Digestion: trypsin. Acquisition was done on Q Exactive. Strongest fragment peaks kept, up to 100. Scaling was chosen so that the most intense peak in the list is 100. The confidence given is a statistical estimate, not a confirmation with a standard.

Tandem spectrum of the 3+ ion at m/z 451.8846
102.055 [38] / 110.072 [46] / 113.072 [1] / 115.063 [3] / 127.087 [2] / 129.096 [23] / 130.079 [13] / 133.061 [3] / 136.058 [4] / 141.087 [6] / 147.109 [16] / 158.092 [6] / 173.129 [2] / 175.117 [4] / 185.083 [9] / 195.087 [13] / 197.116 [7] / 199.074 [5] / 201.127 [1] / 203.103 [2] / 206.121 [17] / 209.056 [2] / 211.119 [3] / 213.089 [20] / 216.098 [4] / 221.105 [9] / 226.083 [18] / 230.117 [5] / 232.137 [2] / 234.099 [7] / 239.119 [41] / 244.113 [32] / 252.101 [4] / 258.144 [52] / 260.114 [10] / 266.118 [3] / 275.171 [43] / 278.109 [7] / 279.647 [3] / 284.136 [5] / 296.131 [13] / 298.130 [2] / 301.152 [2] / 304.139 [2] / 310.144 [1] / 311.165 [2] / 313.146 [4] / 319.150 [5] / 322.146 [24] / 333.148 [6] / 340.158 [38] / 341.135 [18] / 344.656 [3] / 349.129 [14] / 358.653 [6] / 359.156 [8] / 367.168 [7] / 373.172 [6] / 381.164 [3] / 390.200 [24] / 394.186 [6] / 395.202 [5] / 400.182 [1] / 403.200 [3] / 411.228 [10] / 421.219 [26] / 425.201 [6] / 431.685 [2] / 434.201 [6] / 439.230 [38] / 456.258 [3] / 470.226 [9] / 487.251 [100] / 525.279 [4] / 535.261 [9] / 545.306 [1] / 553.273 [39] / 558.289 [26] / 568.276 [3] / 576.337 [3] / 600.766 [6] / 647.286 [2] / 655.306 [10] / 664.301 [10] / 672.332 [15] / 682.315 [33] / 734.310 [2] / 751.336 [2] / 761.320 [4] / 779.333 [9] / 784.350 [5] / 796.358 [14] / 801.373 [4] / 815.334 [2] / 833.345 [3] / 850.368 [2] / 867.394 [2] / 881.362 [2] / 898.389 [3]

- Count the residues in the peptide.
  Its length is 12 residues.

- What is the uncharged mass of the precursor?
  The m/z less the proton mass (1.00728), all multiplied by 3, is 1352.632 Da.

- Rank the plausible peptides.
  HTTVNENAPDQK
How sure: 0.99

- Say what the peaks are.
  102.055 -> imm(E), 110.072 -> imm(H), 203.103 -> int TT, 211.119 -> a2, 221.105 -> b2-H2O, 258.144 -> y2-NH3, 275.171 -> y2, 279.647 -> y5²⁺, 333.148 -> b6-NH3²⁺, 340.158 -> b3, 373.172 -> y3-NH3, 390.200 -> y3, 421.219 -> b4-H2O, 434.201 -> b8²⁺, 439.230 -> b4, 470.226 -> y4-NH3, 487.251 -> y4, 525.279 -> a5, 535.261 -> b5-H2O, 553.273 -> b5, 558.289 -> y5, 655.306 -> y6-NH3, 664.301 -> b6-H2O, 672.332 -> y6, 682.315 -> b6, 779.333 -> b7-NH3, 784.350 -> y7-NH3, 796.358 -> b7, 801.373 -> y7, 850.368 -> b8-NH3, 867.394 -> b8, 898.389 -> y8-NH3

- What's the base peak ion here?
  The annotation at m/z 487.251 is y4, which stands for the last 4 residues (PDQK), charge 1+.

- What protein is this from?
  Ovotransferrin (P02789), residues 229 to 240; it is shared, with other genes numbering 2.

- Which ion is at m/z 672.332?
  mz=672.332; ion=y6; description=the last 6 residues (NAPDQK), charge 1+

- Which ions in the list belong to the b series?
  b3, b4, b5, b6, b7 and b8.